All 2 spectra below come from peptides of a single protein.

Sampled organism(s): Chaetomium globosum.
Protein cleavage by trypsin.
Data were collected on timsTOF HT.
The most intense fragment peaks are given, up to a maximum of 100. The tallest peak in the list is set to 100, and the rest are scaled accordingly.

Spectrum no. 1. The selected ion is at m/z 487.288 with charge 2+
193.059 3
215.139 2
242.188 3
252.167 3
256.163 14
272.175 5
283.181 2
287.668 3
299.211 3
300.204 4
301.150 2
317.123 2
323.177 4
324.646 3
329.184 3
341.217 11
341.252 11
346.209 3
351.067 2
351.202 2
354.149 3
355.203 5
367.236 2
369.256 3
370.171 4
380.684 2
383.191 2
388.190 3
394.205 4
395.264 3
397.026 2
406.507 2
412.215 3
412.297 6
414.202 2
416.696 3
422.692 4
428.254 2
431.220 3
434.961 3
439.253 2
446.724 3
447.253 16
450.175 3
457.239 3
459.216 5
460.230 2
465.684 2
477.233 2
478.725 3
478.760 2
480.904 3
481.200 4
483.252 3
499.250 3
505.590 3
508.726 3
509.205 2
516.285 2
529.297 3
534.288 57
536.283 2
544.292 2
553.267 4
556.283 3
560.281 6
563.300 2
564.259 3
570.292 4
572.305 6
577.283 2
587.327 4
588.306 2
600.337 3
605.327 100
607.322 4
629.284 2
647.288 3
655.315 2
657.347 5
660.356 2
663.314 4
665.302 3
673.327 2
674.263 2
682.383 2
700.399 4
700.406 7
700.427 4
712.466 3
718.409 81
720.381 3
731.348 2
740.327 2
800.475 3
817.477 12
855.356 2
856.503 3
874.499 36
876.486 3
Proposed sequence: VGVLASTQAK (very high)
Labelled peaks: 605.327 -> y6, 718.409 -> y7, 534.288 -> y5, 874.499 -> y9, 447.253 -> y4, 256.163 -> b3, 817.477 -> y8, 341.217 -> GVLA internal, 700.399 -> y7-H2O, 346.209 -> y3, 329.184 -> y3-NH3, 301.150 -> TQA internal

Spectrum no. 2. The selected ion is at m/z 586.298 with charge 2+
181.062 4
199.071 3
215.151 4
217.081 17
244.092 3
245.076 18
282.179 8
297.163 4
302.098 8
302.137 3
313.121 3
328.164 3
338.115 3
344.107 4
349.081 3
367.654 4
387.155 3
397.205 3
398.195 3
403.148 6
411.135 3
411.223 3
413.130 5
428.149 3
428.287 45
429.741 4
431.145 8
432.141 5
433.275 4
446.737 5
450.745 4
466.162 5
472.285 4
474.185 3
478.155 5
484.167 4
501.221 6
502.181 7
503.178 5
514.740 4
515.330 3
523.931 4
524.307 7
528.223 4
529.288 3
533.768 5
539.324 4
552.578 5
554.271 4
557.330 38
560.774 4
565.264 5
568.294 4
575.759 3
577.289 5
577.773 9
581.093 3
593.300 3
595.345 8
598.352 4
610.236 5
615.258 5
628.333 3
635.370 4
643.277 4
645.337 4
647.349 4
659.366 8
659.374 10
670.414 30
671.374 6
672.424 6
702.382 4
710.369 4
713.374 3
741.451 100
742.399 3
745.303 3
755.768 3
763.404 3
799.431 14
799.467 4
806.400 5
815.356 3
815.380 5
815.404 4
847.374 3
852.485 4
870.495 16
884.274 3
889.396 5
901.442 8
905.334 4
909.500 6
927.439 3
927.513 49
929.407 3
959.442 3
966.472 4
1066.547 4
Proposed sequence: DEGEALEPLAK (very high)
Labelled peaks: 741.451 -> y7, 927.513 -> y9, 428.287 -> y4, 557.330 -> y5, 670.414 -> y6, 245.076 -> b2, 217.081 -> a2, 870.495 -> y8, 302.098 -> b3, 431.145 -> b4, 282.179 -> PLA internal, 502.181 -> b5, 403.148 -> a4, 909.500 -> y9-H2O, 413.130 -> b4-H2O, 577.289 -> precursor-H2O^2, 615.258 -> b6, 852.485 -> y8-H2O, 484.167 -> b5-H2O, 539.324 -> y5-H2O, 474.185 -> a5, 411.223 -> ALEP internal

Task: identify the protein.
Catalase (CHGG_02976, Q2H9X8).

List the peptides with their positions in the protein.
DEGEALEPLAK (34-44), VGVLASTQAK (559-568).

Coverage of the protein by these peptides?
Of 705 residues, they cover 21 (3%).